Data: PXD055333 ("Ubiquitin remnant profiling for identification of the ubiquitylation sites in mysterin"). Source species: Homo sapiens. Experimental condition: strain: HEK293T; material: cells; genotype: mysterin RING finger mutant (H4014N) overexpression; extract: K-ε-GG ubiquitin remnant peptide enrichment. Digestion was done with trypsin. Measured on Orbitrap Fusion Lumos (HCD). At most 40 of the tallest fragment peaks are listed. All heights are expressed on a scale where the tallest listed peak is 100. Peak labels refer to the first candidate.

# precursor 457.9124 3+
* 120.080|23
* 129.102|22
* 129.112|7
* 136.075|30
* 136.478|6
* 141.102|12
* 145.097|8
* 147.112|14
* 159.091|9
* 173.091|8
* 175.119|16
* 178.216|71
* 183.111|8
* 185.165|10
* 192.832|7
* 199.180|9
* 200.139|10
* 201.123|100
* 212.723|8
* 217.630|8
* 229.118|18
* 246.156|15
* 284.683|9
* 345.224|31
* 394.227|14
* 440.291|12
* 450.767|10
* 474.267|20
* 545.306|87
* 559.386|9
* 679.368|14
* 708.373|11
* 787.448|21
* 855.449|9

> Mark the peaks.
y1 = 175.119, y2 = 246.156, y3 = 345.224, y4 = 474.267, y5 = 545.306, y6 = 787.448, y6++ = 394.227, y7++ = 450.767, b2 = 229.118, a2 = 201.123, immonium R = 129.112

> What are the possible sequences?
DLENLK[+114.0429]AEVAR
Confidence: 99%
Lower-ranked matches: none close